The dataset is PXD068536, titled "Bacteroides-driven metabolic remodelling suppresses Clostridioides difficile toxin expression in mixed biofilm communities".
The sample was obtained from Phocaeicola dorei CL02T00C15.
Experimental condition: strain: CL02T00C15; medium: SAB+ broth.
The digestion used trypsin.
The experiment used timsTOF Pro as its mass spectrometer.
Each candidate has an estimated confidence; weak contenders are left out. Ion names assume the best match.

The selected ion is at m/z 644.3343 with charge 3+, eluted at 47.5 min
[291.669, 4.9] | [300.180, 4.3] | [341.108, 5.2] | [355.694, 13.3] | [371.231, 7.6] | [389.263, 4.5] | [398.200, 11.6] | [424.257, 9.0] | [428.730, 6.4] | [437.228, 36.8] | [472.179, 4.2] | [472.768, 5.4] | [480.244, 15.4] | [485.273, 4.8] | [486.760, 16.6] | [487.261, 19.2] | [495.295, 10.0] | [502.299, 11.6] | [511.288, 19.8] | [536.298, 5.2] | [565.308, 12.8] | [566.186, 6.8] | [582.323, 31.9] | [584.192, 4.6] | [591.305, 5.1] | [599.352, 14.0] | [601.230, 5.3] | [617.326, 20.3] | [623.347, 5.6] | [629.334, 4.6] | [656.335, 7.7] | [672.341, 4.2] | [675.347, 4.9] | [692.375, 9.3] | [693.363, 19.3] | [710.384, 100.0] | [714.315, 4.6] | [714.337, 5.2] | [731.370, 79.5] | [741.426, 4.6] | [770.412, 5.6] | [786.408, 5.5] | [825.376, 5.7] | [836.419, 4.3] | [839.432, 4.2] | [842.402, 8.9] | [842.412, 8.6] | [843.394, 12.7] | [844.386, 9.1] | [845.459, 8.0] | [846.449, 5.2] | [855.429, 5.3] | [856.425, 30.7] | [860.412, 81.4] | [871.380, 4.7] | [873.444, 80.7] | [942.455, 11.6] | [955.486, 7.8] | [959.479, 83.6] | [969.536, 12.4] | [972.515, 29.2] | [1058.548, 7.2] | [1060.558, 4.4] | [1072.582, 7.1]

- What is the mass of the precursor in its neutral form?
  First m/z − 1.00728, then × 3: 1929.981 Da.

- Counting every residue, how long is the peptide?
  17 residues in total.

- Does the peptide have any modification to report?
  None to report.

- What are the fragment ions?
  {"710.384": "b7", "959.479": "y8", "860.412": "y7", "873.444": "b8", "731.370": "y6", "582.323": "b6", "856.425": "b8-NH3", "972.515": "b9", "617.326": "y5", "511.288": "b5", "693.363": "b7-NH3", "480.244": "y8++", "398.200": "b4", "942.455": "y8-NH3", "502.299": "y4", "495.295": "PVNLA internal", "692.375": "b7-H2O", "424.257": "PVNL internal", "842.402": "y7-H2O", "955.486": "b9-NH3", "371.231": "y3-NH3", "1058.548": "y9", "623.347": "PVNLAQ internal", "855.429": "b8-H2O", "714.337": "y6-NH3", "485.273": "y4-NH3", "472.179": "NDNQ internal"}

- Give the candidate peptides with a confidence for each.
  SPVNLAQYVVENDNQIK, 98%

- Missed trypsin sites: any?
  None.

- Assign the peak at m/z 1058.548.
  Assignment for m/z 1058.548: y9, i.e. the last 9 residues (VVENDNQIK), charge 1+.

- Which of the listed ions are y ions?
  y4, y5, y6, y7, y8 and y9.